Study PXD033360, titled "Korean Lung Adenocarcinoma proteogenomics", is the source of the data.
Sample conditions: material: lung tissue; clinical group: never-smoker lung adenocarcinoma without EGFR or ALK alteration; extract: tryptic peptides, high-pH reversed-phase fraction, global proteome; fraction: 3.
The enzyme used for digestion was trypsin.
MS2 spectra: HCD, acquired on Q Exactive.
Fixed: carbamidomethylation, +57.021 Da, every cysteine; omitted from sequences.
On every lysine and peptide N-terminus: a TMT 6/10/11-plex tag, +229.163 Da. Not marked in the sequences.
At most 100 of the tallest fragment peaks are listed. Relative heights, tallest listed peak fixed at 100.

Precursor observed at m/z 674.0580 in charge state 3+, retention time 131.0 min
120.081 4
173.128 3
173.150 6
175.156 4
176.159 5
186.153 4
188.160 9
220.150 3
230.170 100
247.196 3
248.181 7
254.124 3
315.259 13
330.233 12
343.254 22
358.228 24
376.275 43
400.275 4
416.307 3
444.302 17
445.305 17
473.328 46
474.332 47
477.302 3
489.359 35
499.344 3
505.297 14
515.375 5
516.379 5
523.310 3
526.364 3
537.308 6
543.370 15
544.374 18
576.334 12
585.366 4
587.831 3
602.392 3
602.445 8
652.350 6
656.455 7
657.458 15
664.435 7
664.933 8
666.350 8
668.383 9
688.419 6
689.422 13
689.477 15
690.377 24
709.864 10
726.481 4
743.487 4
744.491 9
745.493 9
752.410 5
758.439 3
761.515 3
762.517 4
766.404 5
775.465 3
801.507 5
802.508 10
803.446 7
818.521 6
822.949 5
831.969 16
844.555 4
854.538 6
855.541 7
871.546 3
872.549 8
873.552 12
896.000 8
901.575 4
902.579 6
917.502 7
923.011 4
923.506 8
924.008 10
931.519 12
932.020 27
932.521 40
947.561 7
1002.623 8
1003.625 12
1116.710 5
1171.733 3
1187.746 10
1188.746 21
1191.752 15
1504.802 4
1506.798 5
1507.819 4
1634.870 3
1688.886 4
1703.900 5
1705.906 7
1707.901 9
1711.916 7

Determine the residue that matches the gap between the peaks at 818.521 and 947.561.
That is a gap of 129.040, so it matches glutamate (E) (residue mass 129.043).

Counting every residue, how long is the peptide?
The peptide has 13 residues.

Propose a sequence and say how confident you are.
{"QFANLNREESILK": "99%"}

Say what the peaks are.
230.17 cleaved tag; 376.28 y1; 489.36 y2; 358.23 b1; 690.38 b4; 831.97 y12^2; 689.48 y4; 505.30 b2; 576.33 b3; 330.23 a1; 709.86 b10^2; 668.38 precursor-NH3^3; 602.45 y3; 666.35 b9^2; 947.56 y6; 917.50 b6; 537.31 b7^2; 818.52 y5; 766.40 b11^2; 822.95 b12^2; 120.08 imm(F); 758.44 y11^2; 477.30 a2

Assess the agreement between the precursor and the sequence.
Expected m/z 674.0579; deviation +0.1 ppm.